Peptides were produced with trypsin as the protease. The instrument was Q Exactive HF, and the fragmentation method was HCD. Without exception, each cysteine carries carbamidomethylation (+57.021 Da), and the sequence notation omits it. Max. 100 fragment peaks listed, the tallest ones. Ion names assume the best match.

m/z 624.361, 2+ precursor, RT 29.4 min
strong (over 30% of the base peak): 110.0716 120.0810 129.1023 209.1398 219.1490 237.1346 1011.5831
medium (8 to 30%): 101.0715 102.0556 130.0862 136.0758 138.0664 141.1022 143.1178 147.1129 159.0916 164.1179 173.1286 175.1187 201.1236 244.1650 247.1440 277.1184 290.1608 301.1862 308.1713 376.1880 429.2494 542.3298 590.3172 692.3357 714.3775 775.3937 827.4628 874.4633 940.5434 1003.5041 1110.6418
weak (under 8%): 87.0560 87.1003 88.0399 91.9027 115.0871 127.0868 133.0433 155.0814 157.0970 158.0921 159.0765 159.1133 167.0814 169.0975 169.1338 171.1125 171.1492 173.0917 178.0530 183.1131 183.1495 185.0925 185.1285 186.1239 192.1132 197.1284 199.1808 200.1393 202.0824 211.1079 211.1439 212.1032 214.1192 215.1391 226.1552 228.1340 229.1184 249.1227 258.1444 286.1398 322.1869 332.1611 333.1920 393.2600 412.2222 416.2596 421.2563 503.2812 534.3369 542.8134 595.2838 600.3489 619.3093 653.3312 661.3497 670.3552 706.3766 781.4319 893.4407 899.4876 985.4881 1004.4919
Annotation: y1 +K 147.1129, y2 +P 244.1650, y3 +G 301.1862, y4 +Q 429.2494, y5 +L 542.3298, y7 +GD 714.3775, y8 +L 827.4628, y9 +I 940.5434, y10 +A 1011.5831, y11 +V 1110.6418, b2 +HV 237.1346, b3 +A 308.1713, b4 +I 421.2563, b5 +L 534.3369, y1-H2O 129.1023, y1-NH3 130.0862, y2-H2O 226.1552, y4-NH3 412.2222, b3-H2O 290.1608, a2 209.1398, a4 393.2600, int. GP-CO 127.0868, int. VA-CO 143.1178, int. GP 155.0814, int. VA 171.1125, int. AI 185.1285, int. DL-CO 201.1236, int. DL 229.1184, int. LGD 286.1398, Imm-D 88.0399, Imm-Q 101.0715, Imm-H 110.0716
Best match: HVAILGDLQGPK 99%
Calculated mass: 1246.7034 Da; Backbone bonds with an ion: 10 of 11; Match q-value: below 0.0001; Measured neutral mass: 1246.707 Da; Residues the ladder does not order: G6-D7